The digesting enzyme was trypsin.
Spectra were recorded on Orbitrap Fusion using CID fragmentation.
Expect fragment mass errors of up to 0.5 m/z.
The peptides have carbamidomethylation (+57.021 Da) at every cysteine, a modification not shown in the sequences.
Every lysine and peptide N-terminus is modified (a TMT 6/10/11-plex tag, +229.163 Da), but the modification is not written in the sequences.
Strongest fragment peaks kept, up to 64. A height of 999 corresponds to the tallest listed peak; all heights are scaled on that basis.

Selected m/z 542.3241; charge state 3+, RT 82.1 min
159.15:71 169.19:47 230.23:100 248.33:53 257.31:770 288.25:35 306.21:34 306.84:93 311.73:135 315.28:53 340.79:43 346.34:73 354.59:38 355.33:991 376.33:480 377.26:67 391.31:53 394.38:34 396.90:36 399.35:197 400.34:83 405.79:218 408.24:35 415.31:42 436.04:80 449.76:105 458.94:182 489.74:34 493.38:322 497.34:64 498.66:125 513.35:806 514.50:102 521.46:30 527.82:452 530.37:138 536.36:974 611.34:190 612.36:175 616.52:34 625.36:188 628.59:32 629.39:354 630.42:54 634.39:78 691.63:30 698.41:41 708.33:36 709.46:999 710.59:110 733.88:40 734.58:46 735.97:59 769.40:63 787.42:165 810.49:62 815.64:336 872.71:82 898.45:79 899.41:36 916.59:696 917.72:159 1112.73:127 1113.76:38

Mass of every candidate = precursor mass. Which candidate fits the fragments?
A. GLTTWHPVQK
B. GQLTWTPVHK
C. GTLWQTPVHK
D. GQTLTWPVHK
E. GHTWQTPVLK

Choice B (GQLTWTPVHK).

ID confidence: 0.99
Interpreted peaks:
mz,ion
159.15,immonium W
257.31,y2^2+
306.84,y3^2+
355.33,y4^2+
376.33,y1
377.26,y1 isotope
396.90,y5-18^2+
399.35,b5-18^2+
405.79,y5^2+
408.24,b5^2+
415.31,b2
449.76,b6-18^2+
458.94,b6^2+
498.66,y6^2+ or b7-18^2+
513.35,y2
514.50,y2 isotope
536.36,p-18^3+
611.34,b4-18
616.52,b9-18^2+
625.36,b9^2+
629.39,b4
630.42,b4 isotope
709.46,y4
710.59,y4 isotope
810.49,y5
916.59,b6
917.72,b6 isotope
1112.73,b8
1113.76,b8 isotope